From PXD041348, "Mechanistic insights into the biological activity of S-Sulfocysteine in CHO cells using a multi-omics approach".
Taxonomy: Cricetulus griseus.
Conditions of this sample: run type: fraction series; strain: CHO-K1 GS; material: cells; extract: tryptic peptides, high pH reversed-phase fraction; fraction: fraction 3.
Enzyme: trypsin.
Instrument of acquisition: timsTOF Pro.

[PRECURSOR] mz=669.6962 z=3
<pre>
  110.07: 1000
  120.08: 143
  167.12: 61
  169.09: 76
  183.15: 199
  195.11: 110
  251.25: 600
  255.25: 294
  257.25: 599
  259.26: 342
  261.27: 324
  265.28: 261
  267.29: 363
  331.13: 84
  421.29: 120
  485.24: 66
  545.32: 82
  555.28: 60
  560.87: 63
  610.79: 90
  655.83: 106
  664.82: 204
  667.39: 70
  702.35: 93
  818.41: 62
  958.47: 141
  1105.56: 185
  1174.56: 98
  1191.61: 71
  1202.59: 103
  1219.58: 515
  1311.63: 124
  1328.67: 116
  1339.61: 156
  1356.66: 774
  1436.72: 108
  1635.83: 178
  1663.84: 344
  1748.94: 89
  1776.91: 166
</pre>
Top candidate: (tmtpro)-MHEQQFNHPPLLVL
ID confidence: highly likely, 95%
Modified residues: a TMTpro tag on the N-terminus | Calculated monoisotopic mass: 2006.0732 Da | Mass error: -3.2 ppm | Explained intensity: 44% | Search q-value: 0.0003 | Precursor neutral mass: 2006.067 Da | Termini: one end was not made by the enzyme | Order not fixed by the main ion series: M1-E3, F6-N7, P9-L11, V13-L14
Annotated peaks:
110.07 → immonium H
120.08 → immonium F
167.12 → int. PP-28
195.11 → int. PP
545.32 → a2
702.35 → b3
958.47 → b5
1219.58 → b7
1339.61 → b8-17
1356.66 → b8
1635.83 → a11
1663.84 → b11
1776.91 → b12